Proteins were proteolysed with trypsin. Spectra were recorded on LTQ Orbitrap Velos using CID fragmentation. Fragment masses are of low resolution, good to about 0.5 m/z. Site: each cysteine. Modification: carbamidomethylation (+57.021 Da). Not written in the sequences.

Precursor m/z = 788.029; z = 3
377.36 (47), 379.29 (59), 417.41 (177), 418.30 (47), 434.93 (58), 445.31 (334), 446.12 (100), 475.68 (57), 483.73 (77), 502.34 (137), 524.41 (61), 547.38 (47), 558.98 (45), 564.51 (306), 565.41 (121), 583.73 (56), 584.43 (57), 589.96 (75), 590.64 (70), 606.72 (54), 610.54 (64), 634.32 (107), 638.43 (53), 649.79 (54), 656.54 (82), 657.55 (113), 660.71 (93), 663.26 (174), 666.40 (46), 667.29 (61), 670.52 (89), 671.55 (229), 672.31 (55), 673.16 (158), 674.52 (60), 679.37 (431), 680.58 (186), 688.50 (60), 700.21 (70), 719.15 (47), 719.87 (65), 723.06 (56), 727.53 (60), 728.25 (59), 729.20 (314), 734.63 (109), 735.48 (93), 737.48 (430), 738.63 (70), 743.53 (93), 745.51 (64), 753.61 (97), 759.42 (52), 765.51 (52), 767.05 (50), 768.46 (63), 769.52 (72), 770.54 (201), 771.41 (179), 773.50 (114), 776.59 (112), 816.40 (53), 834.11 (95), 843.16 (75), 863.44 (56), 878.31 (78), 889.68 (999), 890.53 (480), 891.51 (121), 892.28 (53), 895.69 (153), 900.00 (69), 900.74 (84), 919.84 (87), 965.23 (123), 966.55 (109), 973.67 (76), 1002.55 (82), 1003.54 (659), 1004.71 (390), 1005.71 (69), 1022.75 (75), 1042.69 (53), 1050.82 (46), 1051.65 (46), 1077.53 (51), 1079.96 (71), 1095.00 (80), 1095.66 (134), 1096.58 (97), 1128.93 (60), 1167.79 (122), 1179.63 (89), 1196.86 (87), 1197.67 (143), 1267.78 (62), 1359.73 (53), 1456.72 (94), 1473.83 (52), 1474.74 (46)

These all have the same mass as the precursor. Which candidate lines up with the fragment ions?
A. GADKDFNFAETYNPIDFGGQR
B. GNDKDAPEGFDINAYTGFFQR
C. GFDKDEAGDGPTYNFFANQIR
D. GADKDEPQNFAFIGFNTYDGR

Candidate A. Matched b and y fragment ions: 21 for A, 4 for B, 6 for C and 3 for D.

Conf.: 99%
Matched peaks: y4 417.41 | y4 M+1 418.30 | y8++ 445.31 | y9++ 502.34 | y5-NH3 547.38 | y5 564.51 | y5 M+1 565.41 | b6 or y11++ 634.32 | b12-H2O++ 671.55 | y6 679.37 | y13++ 734.63 | b13++ 737.48 | y8 889.68 | y8 M+1 890.53 | b8 895.69 | b9 966.55 | b17++ 973.67 | y9 1003.54 | y9 M+1 1004.71 | b10 1095.66 | b10 M+1 1096.58 | b11 1196.86 | y11 1267.78 | b12 1359.73 | b13 1473.83 | b13 M+1 1474.74